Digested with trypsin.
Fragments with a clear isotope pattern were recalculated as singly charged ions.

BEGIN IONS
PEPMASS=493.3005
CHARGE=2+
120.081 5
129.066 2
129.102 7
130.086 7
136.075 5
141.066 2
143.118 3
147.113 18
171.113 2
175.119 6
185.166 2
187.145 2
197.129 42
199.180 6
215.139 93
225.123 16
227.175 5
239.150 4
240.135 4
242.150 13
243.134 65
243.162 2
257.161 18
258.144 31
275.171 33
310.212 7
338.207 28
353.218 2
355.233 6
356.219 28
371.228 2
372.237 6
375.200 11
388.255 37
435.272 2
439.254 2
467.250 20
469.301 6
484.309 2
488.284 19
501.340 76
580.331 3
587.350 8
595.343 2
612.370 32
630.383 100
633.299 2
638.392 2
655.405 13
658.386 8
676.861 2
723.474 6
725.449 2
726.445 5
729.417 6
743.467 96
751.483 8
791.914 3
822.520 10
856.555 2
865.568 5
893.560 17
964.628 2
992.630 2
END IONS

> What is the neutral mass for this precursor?
984.586 Da, the result of (m/z minus 1.00728) times 2.

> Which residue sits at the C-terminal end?
K (lysine).

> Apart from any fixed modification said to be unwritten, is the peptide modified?
No reportable modification.

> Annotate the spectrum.
y1-H2O = 129.10 | y1-NH3 = 130.09 | y1 = 147.11 | internal LL-CO = 199.18 | a2 = 215.14 | b2-H2O = 225.12 | internal LL = 227.18 | internal LQ = 242.15 | b2 = 243.13 | y2-H2O = 257.16 | y2-NH3 = 258.14 | y2 = 275.17 | b3-H2O = 338.21 | internal LLQ = 355.23 | b3 = 356.22 | y3-NH3 = 371.23 | y6 2+ = 372.24 | y3 = 388.26 | b4-H2O = 467.25 | internal LLEL = 469.30 | y4-NH3 = 484.31 | y4 = 501.34 | b5-H2O = 580.33 | y5-H2O = 612.37 | y5 = 630.38 | y6-H2O = 725.45 | y6-NH3 = 726.45 | y6 = 743.47 | y7 = 856.56

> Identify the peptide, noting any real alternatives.
ELLELLQK 0.99

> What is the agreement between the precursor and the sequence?
The m/z calculates to 493.3001, so the error is +0.9 ppm.

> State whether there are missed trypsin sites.
No, none.